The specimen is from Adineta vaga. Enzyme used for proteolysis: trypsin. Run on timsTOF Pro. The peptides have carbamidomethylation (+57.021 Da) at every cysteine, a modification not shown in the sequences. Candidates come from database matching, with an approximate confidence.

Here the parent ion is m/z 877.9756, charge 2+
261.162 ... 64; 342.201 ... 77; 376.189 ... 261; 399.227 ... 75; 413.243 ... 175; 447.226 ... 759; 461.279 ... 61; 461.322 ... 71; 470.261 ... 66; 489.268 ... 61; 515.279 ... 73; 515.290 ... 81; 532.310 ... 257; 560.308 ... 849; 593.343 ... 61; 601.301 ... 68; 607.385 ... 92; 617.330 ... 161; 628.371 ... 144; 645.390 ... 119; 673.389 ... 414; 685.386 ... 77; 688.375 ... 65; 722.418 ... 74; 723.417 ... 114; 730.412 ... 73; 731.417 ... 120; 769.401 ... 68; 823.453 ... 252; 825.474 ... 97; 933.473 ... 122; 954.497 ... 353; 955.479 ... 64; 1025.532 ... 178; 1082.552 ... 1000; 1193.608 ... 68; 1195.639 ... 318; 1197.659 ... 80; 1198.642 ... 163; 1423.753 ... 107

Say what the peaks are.
- 607.39: y5
- 722.42: y6 +D
- 823.45: y7 +T
- 954.50: y8 +M
- 1025.53: y9 +A
- 1082.55: y10 +G
- 1195.64: y11 +L
- 1423.75: y13 +DI
- 447.23: b4
- 560.31: b5 +I
- 673.39: b6 +L
- 730.41: b7 +G
- 532.31: a5
- 261.16: FI internal
- 342.20: IDI internal
- 376.19: FID internal
- 399.23: DILG internal
- 461.28: FSIL internal
- 489.27: FIDI internal

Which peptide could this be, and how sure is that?
AFIDILGAMTDFSILK
ID confidence: confident

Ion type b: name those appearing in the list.
b4, b5, b6 and b7.